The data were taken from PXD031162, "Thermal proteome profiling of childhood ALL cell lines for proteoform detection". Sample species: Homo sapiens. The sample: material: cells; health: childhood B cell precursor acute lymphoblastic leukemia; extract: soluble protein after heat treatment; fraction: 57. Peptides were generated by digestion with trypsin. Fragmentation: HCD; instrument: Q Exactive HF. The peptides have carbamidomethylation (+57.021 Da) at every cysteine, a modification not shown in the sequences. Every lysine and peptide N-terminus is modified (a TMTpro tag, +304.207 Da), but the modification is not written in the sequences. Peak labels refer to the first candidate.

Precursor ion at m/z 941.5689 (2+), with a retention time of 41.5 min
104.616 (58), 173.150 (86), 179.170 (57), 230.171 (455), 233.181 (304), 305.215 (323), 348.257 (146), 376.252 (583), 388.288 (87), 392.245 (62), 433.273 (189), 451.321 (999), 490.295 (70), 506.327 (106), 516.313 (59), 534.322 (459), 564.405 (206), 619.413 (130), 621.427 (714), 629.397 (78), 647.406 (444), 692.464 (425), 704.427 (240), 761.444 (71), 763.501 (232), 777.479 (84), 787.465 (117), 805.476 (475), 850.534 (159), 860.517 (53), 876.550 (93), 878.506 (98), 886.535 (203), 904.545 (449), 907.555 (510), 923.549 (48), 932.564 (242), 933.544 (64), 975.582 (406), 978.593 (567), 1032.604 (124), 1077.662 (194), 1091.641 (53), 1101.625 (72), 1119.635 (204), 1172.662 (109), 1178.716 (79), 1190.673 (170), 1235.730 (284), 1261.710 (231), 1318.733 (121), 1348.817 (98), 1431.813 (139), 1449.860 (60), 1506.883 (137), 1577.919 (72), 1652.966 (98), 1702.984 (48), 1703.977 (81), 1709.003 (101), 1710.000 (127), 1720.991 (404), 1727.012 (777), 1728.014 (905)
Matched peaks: 451.321 = y1 +K, 564.405 = y2 +L, 621.427 = y3 +G, 692.464 = y4 +A, 763.501 = y5 +A, 850.534 = y6 +S, 907.555 = y7 +G, 978.593 = y8 +A, 1077.662 = y9 +V, 1178.716 = y10 +T, 1235.730 = y11 +G, 1348.817 = y12 +L, 1449.860 = y13 +T, 1506.883 = y14 +G, 376.252 = b1 +A, 433.273 = b2 +G, 534.322 = b3 +T, 647.406 = b4 +L, 704.427 = b5 +G, 805.476 = b6 +T, 904.545 = b7 +V, 975.582 = b8 +A, 1032.604 = b9 +G, 1119.635 = b10 +S, 1190.673 = b11 +A, 1261.710 = b12 +A, 1318.733 = b13 +G, 1431.813 = b14 +L, 516.313 = b3-H2O, 629.397 = b4-H2O, 787.465 = b6-H2O, 886.535 = b7-H2O, 1101.625 = b10-H2O, 1172.662 = b11-H2O, 348.257 = a1, 506.327 = a3, 619.413 = a4, 777.479 = a6, 876.550 = a7, 1091.641 = a10, 932.564 = precursor-H2O++, 305.215 = whole tag
Hits:
1. AGTLGTVAGSAAGLK	0.99
Monoisotopic mass: 1881.1181 Da
Precursor error: +2.8 ppm
Share of listed intensity explained: 72%
Cleavages seen: 14 of 14
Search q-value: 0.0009
Species: Homo sapiens
Precursor neutral mass: 1881.123 Da
Peptide ends: one end was not made by the enzyme
Order not fixed by the main ion series: none